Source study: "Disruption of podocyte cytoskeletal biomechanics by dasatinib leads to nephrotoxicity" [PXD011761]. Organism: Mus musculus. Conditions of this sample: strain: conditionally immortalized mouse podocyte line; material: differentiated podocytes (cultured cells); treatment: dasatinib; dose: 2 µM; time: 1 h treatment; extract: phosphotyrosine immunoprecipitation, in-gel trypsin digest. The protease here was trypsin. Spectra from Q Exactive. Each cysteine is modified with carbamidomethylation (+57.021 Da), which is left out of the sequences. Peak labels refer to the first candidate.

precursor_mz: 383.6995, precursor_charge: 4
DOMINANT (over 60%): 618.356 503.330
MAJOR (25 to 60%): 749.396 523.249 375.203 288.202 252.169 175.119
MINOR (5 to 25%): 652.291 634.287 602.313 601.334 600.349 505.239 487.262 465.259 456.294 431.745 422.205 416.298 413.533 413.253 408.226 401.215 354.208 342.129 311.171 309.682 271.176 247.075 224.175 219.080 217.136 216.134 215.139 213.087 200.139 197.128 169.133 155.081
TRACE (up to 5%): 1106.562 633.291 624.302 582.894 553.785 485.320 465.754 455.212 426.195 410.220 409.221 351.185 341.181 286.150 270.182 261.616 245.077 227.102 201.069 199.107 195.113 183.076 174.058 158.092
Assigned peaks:
y1-17	158.092
y1	175.119
b2-18	183.076
y3-17^2+	200.139
PD internal	213.087
SK internal	216.134
MD-28 internal	219.080
DE internal	245.077
MD internal	247.075
y4^2+	252.169
y2-17	271.176
y2	288.202
y5^2+	309.682
b3-18	311.171
KPD internal	341.181
PDE internal	342.129
y6^2+	375.203
b4-18	408.226
y3	416.298
y7^2+	431.745
PDEL internal	455.212
y4-18	485.320
y8-18^2+	487.262
y4	503.330
b5-18	523.249
y9^2+	553.785
y5-18	600.349
y5-17	601.334
y5	618.356
b6-18	652.291
y6	749.396
Proposed peptide: EAKPDELMDSKLR (confidence 85%) / EAKPEDLMDSKLR (confidence 15%)
Different peptides fit this precursor.
Modifications: none
Calculated mass: 1530.7712 Da
Precursor error: -1.5 ppm
Intensity explained: 74%
Bonds covered: 8 of 12
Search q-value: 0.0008
Species: Mus musculus
Precursor neutral mass: 1530.769 Da
Order taken from the database: E1-P4, D5-E6